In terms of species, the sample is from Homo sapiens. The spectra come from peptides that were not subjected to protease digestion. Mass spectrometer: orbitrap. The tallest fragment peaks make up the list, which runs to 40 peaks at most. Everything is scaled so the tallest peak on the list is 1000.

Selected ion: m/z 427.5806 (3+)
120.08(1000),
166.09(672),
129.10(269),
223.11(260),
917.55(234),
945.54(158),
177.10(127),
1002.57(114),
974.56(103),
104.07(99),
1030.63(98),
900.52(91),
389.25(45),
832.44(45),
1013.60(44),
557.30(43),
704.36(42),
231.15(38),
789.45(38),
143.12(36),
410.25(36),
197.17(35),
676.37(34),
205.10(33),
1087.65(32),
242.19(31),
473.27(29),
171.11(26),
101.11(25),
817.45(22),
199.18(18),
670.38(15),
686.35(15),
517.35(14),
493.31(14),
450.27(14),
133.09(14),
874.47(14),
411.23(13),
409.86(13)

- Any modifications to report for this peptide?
  No, none.

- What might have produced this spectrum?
  KIFKEEGLLGF
Match confidence: 99%

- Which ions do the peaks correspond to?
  {"a1": 101.11, "imm(F)": 120.08, "internal GL-CO": 143.12, "y1": 166.09, "internal GL": 171.11, "y2-H2O": 205.10, "y2": 223.11, "b2": 242.19, "b3": 389.25, "b8²⁺": 473.27, "b4": 517.35, "y8-H2O": 874.47, "a8": 917.55, "b8": 945.54}

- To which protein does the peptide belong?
  Mitochondrial carrier homolog 1 (MTCH1, Q9NZJ7), residues 242 to 252.

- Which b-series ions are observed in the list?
  b2, b3, b4 and b8.

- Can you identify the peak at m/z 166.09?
  Ion: y1. m/z: 166.09. Corresponds to the last residue (F), charge 1+.